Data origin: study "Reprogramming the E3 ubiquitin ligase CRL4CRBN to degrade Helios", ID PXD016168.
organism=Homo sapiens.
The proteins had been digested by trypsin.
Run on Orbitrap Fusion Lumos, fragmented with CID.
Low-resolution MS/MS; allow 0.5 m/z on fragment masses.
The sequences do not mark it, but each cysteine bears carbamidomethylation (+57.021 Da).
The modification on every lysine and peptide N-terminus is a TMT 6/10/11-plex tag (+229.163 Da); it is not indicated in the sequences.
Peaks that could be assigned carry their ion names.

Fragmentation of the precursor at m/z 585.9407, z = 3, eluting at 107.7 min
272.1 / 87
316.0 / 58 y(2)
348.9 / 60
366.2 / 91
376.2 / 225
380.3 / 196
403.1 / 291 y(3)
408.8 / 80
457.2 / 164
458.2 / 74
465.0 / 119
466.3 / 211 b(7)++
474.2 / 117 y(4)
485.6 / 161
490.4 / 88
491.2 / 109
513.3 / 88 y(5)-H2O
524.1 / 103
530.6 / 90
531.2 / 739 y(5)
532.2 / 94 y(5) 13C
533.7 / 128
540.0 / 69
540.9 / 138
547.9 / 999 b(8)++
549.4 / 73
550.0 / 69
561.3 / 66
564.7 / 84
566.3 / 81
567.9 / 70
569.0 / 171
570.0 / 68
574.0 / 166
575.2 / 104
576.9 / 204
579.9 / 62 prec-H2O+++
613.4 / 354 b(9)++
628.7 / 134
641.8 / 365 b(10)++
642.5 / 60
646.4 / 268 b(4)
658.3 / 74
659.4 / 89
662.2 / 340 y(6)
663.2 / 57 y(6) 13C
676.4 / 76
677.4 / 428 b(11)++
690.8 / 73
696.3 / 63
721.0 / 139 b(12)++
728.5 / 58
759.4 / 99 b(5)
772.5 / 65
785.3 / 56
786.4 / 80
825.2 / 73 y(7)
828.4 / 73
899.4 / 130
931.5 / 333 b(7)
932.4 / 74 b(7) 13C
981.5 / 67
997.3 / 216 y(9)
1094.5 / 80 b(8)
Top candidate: VVM[+15.9949]ALGDYMGASCH
Assignment confidence: 0.99
Lower-ranked matches: none in contention
Mods: oxidation on M3 | Calculated mass: 1754.7993 Da | Error: +0.6 ppm | Bonds covered: 8 of 13 | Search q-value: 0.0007 | Source protein: Eukaryotic initiation factor 4A-I (EIF4A1, P60842) | Protein positions: 119-132 | Organism: Homo sapiens | Neutral mass: 1754.800 Da | Termini: one end was not made by the enzyme | Order not shown by the fragments: V1-A4, G6-D7, C13-H14